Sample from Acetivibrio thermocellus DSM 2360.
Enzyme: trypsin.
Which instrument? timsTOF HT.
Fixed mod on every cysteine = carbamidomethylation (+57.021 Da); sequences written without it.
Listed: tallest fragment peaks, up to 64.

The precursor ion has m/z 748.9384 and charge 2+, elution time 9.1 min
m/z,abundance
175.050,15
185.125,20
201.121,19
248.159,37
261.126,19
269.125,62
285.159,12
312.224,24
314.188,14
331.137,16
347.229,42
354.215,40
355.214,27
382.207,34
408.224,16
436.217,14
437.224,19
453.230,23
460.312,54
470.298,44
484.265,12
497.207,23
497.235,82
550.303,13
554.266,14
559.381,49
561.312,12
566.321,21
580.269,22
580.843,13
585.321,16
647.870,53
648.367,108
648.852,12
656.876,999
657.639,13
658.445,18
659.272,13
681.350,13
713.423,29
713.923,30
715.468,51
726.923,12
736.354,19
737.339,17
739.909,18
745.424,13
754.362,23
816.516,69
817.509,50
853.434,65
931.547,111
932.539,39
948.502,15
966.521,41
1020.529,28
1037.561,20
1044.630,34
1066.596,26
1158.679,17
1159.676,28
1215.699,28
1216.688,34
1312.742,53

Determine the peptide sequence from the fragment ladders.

At charge 2+, a precursor m/z of 748.9384 gives a neutral mass of 1495.862 Da.

We read the y series from the C-terminus, starting from water plus a proton (19.018):
y2 248.159: +229.141 = maybe K + T; order not shown
y3 347.229: +99.070 = V
y4 460.312: +113.083 = L/I
y5 559.381: +99.069 = V
y6 658.445: +99.064 = V
y7 715.468: +57.023 = G
y8 816.516: +101.048 = T
y9 931.547: +115.031 = D
y10 1044.630: +113.083 = L/I
y11 1158.679: +114.049 = N
y12 1215.699: +57.020 = G
y13 1312.742: +97.043 = P
Remainder from the last y ion to MH+: 184.13 = maybe A + L/I; order not shown

Take a proton (1.007) as the start and read the b series from the N-terminus:
b? 566.321: +565.314 = unidentified residues
b? 681.350: +115.029 = D
b? 1037.561: +356.211 = unidentified residues

Partial sequence: [gap 184.13]PGNLDTGVVLV[gap 229.141]. Mass does not tell L from I, so L stands for either.

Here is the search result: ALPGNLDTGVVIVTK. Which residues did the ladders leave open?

The gap of 184.13 is AL, calculated 184.121.
The gap of 229.141 is TK, calculated 229.143.
Peptide mass: 1495.861 Da (calculated).

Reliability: 99%
Fragment matches: 201.121 int(VT); 248.159 y2+; 269.125 int(PGN); 347.229 y3+; 382.207 int(LPGN); 436.217 b5-NH3+; 460.312 y4+; 497.235 int(PGNLD); 559.381 y5+; 566.321 b6+; 647.870 y13-H2O++; 648.367 y13-NH3++; 656.876 y13++; 658.445 y6+; 681.350 b7+; 713.423 y14++; 713.923 y14++ 13C; 715.468 y7+; 816.516 y8+; 931.547 y9+; 1020.529 b11-NH3+; 1037.561 b11+; 1044.630 y10+; 1158.679 y11+; 1215.699 y12+; 1312.742 y13+